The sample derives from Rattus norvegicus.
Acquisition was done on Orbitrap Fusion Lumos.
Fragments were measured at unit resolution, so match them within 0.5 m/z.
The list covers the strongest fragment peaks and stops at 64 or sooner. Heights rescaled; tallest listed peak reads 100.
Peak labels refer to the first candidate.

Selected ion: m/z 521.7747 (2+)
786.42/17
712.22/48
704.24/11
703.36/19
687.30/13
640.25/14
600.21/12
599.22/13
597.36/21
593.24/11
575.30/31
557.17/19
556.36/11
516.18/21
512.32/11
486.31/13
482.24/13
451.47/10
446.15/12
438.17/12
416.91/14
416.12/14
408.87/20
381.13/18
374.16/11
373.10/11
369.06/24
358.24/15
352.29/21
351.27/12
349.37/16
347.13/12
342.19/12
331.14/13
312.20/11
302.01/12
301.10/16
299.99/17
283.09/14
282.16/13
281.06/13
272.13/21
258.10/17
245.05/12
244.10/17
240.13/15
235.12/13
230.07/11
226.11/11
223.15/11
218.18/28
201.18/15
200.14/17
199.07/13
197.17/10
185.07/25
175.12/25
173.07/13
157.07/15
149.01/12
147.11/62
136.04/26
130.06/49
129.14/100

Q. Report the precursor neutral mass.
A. 1041.535 Da, calculated as (m/z − 1.00728) × 2.

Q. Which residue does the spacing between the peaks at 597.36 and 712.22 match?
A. Observed 114.86, residue mass 115.03, matched to aspartate (D).

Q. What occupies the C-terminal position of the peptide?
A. K, that is, lysine.

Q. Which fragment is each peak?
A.
- y1-H2O, 129.14
- y1, 147.11
- b6, 712.22
- y5, 575.30
- y2, 218.18
- b5, 597.36
- y7²⁺, 408.87
- y6, 703.36
- y2-H2O, 200.14
- a2, 199.07
- y3, 331.14
- y6+i, 704.24
- a3, 312.20

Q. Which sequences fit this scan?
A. (-17.03)-QDIKEDIAK - 99%